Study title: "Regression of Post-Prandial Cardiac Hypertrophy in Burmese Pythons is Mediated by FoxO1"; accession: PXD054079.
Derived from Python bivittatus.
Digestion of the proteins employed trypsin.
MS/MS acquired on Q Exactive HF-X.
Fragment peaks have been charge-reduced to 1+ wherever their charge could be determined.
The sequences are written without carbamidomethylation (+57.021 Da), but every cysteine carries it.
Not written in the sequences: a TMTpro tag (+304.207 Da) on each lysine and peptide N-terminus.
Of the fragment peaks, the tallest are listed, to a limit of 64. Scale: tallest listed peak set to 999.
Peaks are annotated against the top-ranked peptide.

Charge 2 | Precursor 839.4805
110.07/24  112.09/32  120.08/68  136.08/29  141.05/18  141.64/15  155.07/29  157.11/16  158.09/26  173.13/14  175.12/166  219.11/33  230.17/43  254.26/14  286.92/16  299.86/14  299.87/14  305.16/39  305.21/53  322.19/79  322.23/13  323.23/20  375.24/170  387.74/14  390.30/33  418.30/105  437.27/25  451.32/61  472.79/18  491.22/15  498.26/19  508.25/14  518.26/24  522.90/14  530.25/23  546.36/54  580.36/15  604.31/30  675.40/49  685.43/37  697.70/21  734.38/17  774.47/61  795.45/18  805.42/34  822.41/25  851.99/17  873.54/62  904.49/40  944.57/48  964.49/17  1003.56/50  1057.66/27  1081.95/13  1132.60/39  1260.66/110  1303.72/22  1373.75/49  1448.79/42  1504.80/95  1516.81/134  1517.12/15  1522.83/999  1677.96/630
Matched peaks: 112.09 [immonium R-NH3], 157.11 [y1-H2O], 158.09 [y1-NH3], 175.12 [y1], 305.21 [intact tag], 375.24 [y3], 390.30 [a1], 418.30 [b1], 546.36 [b2], 675.40 [b3], 734.38 [y6], 774.47 [b4], 805.42 [y7], 873.54 [b5], 904.49 [y8], 944.57 [b6], 1003.56 [y9], 1057.66 [b7], 1132.60 [y10], 1260.66 [y11], 1303.72 [b9], 1677.96 [p]
Peptide call: LQEVVALMDSLR (almost certain, 99%)
Modified residues: only the fixed ones | Elemental formula: C67[13C]7H129N17[15N]2O22S | Calculated mass: 1676.9456 Da | Precursor mass error: +0.5 ppm | Bond coverage: 9 of 11 | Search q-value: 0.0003 | Taxon: Python bivittatus | Order not fixed by the main ion series: M8-D9, S10-L11